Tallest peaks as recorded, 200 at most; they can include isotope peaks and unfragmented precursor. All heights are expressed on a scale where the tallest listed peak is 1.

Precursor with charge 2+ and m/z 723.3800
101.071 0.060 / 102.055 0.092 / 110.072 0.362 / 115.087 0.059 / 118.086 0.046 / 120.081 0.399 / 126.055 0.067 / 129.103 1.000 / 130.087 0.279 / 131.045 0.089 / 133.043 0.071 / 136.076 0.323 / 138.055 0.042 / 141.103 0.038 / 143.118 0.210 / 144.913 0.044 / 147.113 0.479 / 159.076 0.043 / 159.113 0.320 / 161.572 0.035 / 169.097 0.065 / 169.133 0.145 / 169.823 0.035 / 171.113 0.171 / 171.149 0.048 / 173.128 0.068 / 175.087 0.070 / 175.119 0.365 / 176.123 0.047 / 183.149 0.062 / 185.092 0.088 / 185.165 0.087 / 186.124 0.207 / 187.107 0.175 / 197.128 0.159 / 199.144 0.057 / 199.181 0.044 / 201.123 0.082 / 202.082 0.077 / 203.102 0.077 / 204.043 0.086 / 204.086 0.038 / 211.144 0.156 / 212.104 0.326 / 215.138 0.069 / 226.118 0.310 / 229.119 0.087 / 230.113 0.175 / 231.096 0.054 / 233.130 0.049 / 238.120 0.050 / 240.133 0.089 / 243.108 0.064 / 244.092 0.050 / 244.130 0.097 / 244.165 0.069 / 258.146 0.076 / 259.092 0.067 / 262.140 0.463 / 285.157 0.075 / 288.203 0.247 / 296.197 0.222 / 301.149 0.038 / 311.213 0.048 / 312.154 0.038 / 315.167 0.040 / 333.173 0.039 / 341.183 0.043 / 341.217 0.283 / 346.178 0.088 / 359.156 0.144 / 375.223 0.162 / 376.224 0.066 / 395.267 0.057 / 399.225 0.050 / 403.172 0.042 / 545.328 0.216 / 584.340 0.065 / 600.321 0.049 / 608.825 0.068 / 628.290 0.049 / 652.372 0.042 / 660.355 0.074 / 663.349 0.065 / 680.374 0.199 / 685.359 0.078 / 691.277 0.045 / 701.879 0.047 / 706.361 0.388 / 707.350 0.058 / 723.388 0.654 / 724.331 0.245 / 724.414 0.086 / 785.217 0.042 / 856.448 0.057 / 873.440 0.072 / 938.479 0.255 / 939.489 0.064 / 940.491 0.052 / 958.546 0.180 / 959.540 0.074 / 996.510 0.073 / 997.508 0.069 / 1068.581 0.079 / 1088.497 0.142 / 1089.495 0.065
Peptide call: (+43.01)-SVEEGKIDGIIDK
Estimated confidence: 99%
Mods: carbamylation on the N-terminus; From protein: Synapse-associated protein 1 (SYAP1, Q96A49); Position in protein: 86-98; Protein's organism: Homo sapiens; Order not shown by the fragments: E4-I7, G9-I10
Assigned peaks:
y1-H2O 129.103
y1 147.113
y2 262.140
b2-H2O 212.104
y1-NH3 130.087
y5 545.328
b2 230.113
y3 375.223
b3 359.156
y2-H2O 244.130
imm. E 102.055
b1 131.045
y6 660.355
y11++ 608.825
y3 13C 376.224
int IDGI 399.225
int EGK 315.167

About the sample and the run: Source species: Homo sapiens. The sample: material: lung tissue; clinical group: lung squamous cell carcinoma tumor; method: label-free LC-MS/MS, Q Exactive, basic reversed-phase fractionation; fraction: bRPLC fraction 02. Proteolytic enzyme: trypsin. Fragmentation technique: HCD.